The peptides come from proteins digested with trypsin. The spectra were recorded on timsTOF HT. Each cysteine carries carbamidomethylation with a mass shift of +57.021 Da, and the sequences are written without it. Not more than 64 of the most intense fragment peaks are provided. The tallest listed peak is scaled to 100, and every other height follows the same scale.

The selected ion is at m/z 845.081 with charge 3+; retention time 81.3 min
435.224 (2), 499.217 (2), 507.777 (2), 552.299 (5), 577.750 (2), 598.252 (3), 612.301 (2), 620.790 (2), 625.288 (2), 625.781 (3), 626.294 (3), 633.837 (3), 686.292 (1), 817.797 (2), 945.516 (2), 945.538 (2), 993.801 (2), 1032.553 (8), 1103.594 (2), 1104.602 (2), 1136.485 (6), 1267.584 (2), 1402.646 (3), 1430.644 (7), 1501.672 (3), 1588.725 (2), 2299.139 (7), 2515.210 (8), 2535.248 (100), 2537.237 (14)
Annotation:
| m/z | ion |
|---|---|
| 435.22 | ASLY internal |
| 507.78 | y9-H2O^2 |
| 552.30 | y10^2 |
| 577.75 | b10^2 |
| 598.25 | b5 |
| 625.29 | b11-H2O^2 |
| 625.78 | b11-NH3^2 |
| 633.84 | y11^2 |
| 945.52 | y8 |
| 1032.55 | y9 |
| 1103.59 | y10 |
| 1104.60 | y10 isotope |
| 1136.49 | b10-H2O |
| 1267.58 | b11 |
| 1402.65 | a12 |
| 1430.64 | b12 |
| 1501.67 | b13 |
| 1588.73 | b14 |
| 2299.14 | y20 |
Peptide call: YAFTDHFNASLYASDVEDVLKK
Match probability: 0.90
Mods: none
Chemical formula: C116H169N27O37
Precursor neutral mass: 2532.221 Da
Stretches of unproven order: Y1-A2, F3-D5, H6-S10, D15-K22